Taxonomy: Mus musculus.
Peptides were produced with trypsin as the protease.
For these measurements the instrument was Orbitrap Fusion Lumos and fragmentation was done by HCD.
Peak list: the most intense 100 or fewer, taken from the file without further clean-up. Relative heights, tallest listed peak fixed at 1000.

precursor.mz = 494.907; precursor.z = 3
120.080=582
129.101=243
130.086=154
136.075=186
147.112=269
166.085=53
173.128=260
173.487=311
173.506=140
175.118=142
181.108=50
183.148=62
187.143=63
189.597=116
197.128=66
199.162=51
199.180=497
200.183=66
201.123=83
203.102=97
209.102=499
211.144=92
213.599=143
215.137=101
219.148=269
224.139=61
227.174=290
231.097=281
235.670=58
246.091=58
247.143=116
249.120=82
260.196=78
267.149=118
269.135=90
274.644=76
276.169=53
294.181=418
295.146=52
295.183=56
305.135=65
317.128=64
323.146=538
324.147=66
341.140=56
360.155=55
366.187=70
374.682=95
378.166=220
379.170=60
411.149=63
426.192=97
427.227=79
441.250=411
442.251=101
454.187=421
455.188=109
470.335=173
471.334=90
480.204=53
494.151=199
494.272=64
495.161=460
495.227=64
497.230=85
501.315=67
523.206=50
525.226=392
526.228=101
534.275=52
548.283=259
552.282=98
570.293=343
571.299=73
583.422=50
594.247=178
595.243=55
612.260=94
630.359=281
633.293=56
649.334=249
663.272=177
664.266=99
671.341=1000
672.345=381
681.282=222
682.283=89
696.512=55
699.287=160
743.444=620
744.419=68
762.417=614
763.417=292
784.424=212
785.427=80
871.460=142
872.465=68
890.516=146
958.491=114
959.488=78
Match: AHNMASSLTEFFK
Reliability: confident
Mods: none
Molecular formula: C66H99N17O20S
Theoretical neutral mass: 1481.6973 Da
Cleavages seen: 11 of 12
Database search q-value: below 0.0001
Protein's organism: Mus musculus
Precursor neutral mass: 1481.699 Da
Fragment matches:
y1+ 147.11
y2+ 294.18
y3+ 441.25
y4+ 570.29
y5+ 671.34
y6+ 784.42
y7+ 871.46
y8+ 958.49
b2+ 209.10
b3+ 323.15
b4+ 454.19
b5+ 525.23
b6+ 612.26
b7+ 699.29
y1-H2O+ 129.10
y1-NH3+ 130.09
y2-H2O+ 276.17
y4-H2O+ 552.28
y7-H2O++ 427.23
b3-H2O+ 305.14
b6-H2O+ 594.25
b7-H2O+ 681.28
b7-H2O++ 341.14
a2+ 181.11
a4+ 426.19
a5+ 497.23
int SL-CO 173.13
int LT-CO 187.14
int LT-H2O 197.13
int SL 201.12
int TE-CO 203.10
int LT 215.14
int TE 231.10
int NM 246.09
int FF-CO 267.15
int FF 295.15
int NMA 317.13
int TEF-H2O 360.16
int TEF 378.17
Imm-F 120.08
y2+ 13C 295.18
b3+ 13C 324.15
int TEF 13C 379.17
y3+ 13C 442.25
b4+ 13C 455.19
b5+ 13C 526.23
y4+ 13C 571.30
y5+ 13C 672.35
b7-H2O+ 13C 682.28
y6+ 13C 785.43
y7+ 13C 872.47
y8+ 13C 959.49